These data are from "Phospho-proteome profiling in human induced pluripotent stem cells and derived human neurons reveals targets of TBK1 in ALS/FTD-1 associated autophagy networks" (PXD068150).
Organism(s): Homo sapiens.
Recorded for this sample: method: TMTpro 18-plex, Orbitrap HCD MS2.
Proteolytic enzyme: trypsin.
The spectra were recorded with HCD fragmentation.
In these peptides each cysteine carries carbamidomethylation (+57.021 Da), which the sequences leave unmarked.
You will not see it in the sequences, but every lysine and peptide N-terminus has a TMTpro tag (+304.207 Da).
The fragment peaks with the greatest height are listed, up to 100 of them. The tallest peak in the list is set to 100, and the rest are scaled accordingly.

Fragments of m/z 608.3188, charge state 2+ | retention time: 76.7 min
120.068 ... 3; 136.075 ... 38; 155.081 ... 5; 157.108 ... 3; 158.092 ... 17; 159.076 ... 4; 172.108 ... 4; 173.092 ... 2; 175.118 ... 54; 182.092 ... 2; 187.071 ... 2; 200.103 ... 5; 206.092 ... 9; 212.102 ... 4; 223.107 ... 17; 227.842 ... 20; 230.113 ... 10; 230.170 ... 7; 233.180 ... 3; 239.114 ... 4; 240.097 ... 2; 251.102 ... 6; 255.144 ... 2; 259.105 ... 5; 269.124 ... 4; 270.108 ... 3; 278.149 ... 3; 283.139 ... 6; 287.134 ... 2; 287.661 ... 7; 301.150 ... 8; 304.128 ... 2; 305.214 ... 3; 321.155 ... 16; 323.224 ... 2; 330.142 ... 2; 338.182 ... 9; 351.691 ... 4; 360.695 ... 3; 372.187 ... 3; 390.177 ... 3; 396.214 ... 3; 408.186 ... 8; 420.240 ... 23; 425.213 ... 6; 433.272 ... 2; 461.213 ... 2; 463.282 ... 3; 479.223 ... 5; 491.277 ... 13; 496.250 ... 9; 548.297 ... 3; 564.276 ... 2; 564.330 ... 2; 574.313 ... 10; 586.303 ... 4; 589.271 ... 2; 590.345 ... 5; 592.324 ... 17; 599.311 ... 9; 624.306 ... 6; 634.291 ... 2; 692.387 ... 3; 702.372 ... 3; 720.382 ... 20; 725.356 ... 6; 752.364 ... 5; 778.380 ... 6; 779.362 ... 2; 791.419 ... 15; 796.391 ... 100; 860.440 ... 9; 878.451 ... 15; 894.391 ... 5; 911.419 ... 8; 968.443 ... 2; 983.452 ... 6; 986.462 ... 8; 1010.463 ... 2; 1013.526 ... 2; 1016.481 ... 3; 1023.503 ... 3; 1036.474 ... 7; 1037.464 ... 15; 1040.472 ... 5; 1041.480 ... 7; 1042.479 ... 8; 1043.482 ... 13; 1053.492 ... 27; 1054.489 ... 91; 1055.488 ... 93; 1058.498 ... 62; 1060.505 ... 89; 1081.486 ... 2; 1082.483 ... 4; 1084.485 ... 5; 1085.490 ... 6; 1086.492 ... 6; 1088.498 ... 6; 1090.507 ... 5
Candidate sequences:
* DATQASYR (almost certain, 99%)
Formula: C45[13C]7H83N13[15N]2O18
Theoretical neutral mass: 1214.6216 Da
Error: +1.2 ppm
Cleavages seen: 7 of 7
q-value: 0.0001
Taxon: Homo sapiens
Observed mass: 1214.623 Da
Order taken from the database: none
Matched peaks:
796.391: y7
175.118: y1
136.075: immonium Y
420.240: b1
720.382: b4
158.092: y1-NH3
592.324: b3
321.155: y2-NH3
878.451: b6
791.419: b5
491.277: b2
574.313: b3-H2O
860.440: b6-H2O
599.311: prec-H2O++
496.250: y4
338.182: y2
408.186: y3-NH3
301.150: internal ATQ
725.356: y6
283.139: internal ATQ-H2O
425.213: y3
624.306: y5
778.380: y7-H2O
479.223: y4-NH3
269.124: internal QAS-H2O
372.187: internal ATQA
305.214: cleaved tag
463.282: a2
692.387: a4
157.108: y1-H2O
702.372: b4-H2O
1023.503: b7-H2O
287.134: internal QAS
779.362: y7-NH3
564.330: a3